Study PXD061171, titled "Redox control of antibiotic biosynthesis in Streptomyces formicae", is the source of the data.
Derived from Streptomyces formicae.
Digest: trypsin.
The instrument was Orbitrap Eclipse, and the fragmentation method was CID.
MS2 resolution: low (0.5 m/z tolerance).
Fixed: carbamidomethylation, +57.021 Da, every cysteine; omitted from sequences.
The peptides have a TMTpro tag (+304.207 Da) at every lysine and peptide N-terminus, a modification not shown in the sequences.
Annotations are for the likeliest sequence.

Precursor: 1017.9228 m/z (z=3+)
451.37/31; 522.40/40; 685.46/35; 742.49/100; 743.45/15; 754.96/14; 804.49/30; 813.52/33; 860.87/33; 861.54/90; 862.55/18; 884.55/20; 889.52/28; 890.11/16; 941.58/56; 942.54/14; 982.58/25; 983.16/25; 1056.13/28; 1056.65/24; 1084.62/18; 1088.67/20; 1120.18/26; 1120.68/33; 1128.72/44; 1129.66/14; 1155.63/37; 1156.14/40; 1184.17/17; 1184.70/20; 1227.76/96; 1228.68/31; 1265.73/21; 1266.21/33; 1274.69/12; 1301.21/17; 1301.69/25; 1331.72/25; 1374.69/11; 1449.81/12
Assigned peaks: {"y1": 451.37, "y2": 522.40, "y3": 685.46, "y4": 742.49, "y5": 813.52, "y6": 884.55, "y7": 941.58, "y8": 1088.67, "y9": 1274.69, "y10": 1331.72, "b6": 861.54, "b9": 1128.72, "b10": 1227.76, "b13 2+": 754.96, "b14 2+": 804.49, "b15 2+": 860.87, "b16 2+": 889.52, "b17 2+": 982.58, "b18 2+": 1056.13, "b19 2+": 1084.62, "b20 2+": 1120.18, "b21 2+": 1156.14, "b22 2+": 1184.17, "b23 2+": 1265.73, "y4 isotope": 743.45, "b6 isotope": 862.55, "y7 isotope": 942.54, "b9 isotope": 1129.66, "b10 isotope": 1228.68}
Possible peptides:
- EVASGIPAVVPIAVIGWFGAAGYAK - confident, 99%
Calculated mass: 3050.7454 Da | Precursor error: +0.4 ppm | Matched intensity: 79% | Source protein: Glycosyl hydrolase family 98 putative carbohydrate-binding module domain-containing protein (KY5_3853, A0A291QAY6) | Location: 333-357 | Taxon: Streptomyces formicae | Observed mass: 3050.747 Da